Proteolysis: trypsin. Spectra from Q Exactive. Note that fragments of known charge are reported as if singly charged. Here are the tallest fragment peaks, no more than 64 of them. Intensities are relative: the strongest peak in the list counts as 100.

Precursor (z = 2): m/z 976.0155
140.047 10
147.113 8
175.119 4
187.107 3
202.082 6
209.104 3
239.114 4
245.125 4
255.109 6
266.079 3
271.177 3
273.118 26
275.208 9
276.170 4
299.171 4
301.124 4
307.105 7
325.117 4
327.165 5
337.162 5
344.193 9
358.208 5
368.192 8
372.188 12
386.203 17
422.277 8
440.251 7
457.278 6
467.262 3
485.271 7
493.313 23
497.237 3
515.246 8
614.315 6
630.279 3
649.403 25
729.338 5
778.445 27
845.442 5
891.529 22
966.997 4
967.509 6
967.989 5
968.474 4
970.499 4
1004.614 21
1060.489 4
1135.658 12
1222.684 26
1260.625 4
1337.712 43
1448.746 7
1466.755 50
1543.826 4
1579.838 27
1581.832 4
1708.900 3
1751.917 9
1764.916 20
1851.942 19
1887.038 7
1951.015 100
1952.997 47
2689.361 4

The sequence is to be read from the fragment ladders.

With a charge of 2+, the precursor at m/z 976.0155 amounts to 1950.016 Da as a neutral molecule.

Starting from water plus a proton (19.018), the y series reads from the C-terminus:
y1 147.113: +128.095 = K
y2 275.208: +128.095 = K
y3 422.277: +147.069 = F
y4 493.313: +71.036 = A
y? 649.403: +156.090 = a mass that would fit R, or G + V
y? 778.445: +129.042 = E
y? 891.529: +113.084 = L/I
y? 1004.614: +113.085 = L/I
y? 1135.658: +131.044 = M
y? 1222.684: +87.026 = S
y? 1337.712: +115.028 = D
y? 1466.755: +129.043 = E
y? 1579.838: +113.083 = L/I
y? 1764.916: +185.078 = a mass that would fit A + N, or G + Q
y? 1851.942: +87.026 = S
Between the last y ion and the whole peptide (MH+): 99.08 = V

b series read N-terminus first; origin at a proton (1.007):
b2 187.107: +186.100 = a mass that would fit S + V
b? 372.188: +185.081 = a mass that would fit A + N, or G + Q
b? 485.271: +113.083 = L/I
b? 614.315: +129.044 = E
b? 729.338: +115.023 = D
b? 1060.489: +331.151 = a gap, not read here

Sequence with mass gaps: VS{185.081}LEDSMLLE{156.090}AFKK. L stands for leucine or isoleucine, which have the same mass.

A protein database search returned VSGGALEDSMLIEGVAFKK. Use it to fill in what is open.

Gap 185.081 -> GGA (185.080)
Gap 156.090 -> GV (156.090)
Its calculated mass is 1950.013 Da, and the precursor gives 1950.016.

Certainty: very high
Fragment matches:
147.113 → y_1
187.107 → b_2
202.082 → internal SGG
273.118 → internal SGGA
275.208 → y_2
276.170 → internal FK
299.171 → internal GGAL
344.193 → a_5
372.188 → b_5
422.277 → y_3
457.278 → a_6
467.262 → b_6-H2O
485.271 → b_6
493.313 → y_4
614.315 → b_7
649.403 → y_6
729.338 → b_8
778.445 → y_7
845.442 → y_16-H2O++
891.529 → y_8
967.509 → parent-NH3++
1004.614 → y_9
1060.489 → b_11
1135.658 → y_10
1222.684 → y_11
1337.712 → y_12
1448.746 → y_13-H2O
1466.755 → y_13
1579.838 → y_14
1764.916 → y_17
1851.942 → y_18
1951.015 → parent